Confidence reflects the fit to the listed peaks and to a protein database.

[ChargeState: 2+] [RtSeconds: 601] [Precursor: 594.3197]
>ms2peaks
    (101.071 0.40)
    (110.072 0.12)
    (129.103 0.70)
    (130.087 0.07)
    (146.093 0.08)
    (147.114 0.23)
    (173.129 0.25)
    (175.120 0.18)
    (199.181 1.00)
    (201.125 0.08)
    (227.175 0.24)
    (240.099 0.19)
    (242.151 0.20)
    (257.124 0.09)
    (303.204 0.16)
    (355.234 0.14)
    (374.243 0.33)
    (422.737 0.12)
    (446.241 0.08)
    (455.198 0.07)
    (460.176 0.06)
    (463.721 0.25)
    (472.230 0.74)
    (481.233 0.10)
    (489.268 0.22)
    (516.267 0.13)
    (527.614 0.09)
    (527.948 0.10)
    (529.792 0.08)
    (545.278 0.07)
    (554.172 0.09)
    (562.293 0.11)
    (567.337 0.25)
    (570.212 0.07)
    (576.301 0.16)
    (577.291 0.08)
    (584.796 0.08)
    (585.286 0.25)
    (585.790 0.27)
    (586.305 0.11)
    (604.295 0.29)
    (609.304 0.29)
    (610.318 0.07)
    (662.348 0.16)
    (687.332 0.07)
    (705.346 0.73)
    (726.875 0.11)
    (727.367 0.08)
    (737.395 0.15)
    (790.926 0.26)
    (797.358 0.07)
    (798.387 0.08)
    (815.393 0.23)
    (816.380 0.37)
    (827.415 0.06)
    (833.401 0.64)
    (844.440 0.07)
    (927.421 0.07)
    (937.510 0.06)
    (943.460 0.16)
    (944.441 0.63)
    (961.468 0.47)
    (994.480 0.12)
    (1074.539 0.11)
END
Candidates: {"LLQQTDDAGVK": "almost certain, 99%"}
Modified residues: none
Monoisotopic mass: 1186.6194 Da
Precursor error: +4.6 ppm
Backbone bonds with an ion: 9 of 10
Species: Acididesulfobacillus acetoxydans
Peak annotations: immonium Q (101.071), y1-H2O (129.103), y1-NH3 (130.087), y1 (147.114), a2 (199.181), b2 (227.175), internal-LQ (242.151), internal-QQ (257.124), y3 (303.204), b3 (355.234), y4 (374.243), y9-H2O++ (472.230), y9++ (481.233), y5 (489.268), y6 (604.295), y7-H2O (687.332), y7 (705.346), b7-NH3 (797.358), y8-H2O (815.393), y8-NH3 (816.380), y8 (833.401), y9-H2O (943.460), y9-NH3 (944.441), y9 (961.468), y10 (1074.539)
Likely interfering peptide: TVKEKEETVKYAAER (3+), giving y1 (175.120), b2 (201.125), y5 (609.304), y6 (737.395), b7 (844.440), y8 (937.510)

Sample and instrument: Source organism: Acididesulfobacillus acetoxydans. Digestion enzyme: trypsin. Acquired on Orbitrap Exploris 480 with HCD.